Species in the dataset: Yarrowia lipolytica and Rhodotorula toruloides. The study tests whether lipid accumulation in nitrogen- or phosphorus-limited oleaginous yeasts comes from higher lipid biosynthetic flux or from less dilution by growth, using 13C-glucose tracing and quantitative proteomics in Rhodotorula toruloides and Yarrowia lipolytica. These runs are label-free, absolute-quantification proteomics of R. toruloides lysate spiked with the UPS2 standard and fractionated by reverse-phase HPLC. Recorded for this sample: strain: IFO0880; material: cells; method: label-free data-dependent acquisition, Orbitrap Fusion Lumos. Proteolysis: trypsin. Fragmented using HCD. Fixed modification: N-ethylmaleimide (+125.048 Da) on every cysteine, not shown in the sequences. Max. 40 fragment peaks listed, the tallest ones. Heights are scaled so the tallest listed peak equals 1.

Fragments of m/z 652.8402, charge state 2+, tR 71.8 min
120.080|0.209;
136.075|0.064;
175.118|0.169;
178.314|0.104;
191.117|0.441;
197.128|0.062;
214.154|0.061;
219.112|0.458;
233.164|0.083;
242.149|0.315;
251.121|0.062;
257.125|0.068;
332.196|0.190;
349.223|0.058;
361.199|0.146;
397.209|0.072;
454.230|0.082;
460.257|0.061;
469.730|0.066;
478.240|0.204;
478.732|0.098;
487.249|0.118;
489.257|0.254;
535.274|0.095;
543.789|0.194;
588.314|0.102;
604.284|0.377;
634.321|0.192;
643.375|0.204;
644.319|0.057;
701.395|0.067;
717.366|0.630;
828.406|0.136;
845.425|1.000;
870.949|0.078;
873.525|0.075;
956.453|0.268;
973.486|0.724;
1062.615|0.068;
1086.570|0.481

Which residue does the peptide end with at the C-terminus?
R (arginine).

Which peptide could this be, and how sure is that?
AFLQQLDQWR - confident, 99%

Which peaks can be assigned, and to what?
  845.425 y6
  973.486 y7
  717.366 y5
  1086.570 y8
  219.112 b2
  191.117 a2
  604.284 y4
  242.149 LQ internal
  956.453 y7-NH3
  489.257 y3
  120.080 imm F
  478.240 y7-H2O^2+
  543.789 y8^2+
  332.196 b3
  175.118 y1
  361.199 y2
  828.406 y6-NH3
  487.249 y7^2+
  588.314 b5
  478.732 y7-NH3^2+
  535.274 y8-NH3^2+
  257.125 QQ internal
  701.395 b6
  214.154 LQ-CO internal
  460.257 b4

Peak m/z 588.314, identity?
The peak at m/z 588.314 belongs to b5, i.e. the first 5 residues (AFLQQ), charge 1+.